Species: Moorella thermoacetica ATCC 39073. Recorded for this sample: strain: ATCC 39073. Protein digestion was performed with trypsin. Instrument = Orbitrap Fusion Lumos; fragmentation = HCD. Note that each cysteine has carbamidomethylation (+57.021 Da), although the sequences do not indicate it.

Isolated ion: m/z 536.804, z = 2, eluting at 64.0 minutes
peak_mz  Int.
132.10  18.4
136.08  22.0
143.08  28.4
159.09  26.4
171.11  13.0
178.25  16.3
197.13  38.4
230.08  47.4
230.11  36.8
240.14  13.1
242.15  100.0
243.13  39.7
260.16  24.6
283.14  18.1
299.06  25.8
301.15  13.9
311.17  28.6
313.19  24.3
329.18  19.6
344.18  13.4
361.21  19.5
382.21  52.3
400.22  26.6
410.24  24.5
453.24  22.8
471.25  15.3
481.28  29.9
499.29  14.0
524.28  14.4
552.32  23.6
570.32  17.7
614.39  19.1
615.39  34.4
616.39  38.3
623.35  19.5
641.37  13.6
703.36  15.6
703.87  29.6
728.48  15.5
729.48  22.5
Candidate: AAVASVAAATQL, probability 99%
PTMs: none
Theoretical neutral mass: 1071.5924 Da
Explained intensity: 55%
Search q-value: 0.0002
Precursor neutral mass: 1071.593 Da
Peptide ends: one end was not made by the enzyme
Stretches of unproven order: none
Labelled peaks: y1 (132.10); b2 (143.08); AV internal (171.11); TQ internal (230.11); b3 (242.15); y2-17 (243.13); y2 (260.16); ATQ-18 internal (283.14); ATQ internal (301.15); b4 (313.19); AVAS internal (329.18); y3-17 (344.18); y3 (361.21); b5-18 (382.21); b5 (400.22); b6-18 (481.28); b6 (499.29); b7-18 (552.32); b7 (570.32); b8-18 (623.35); b8 (641.37)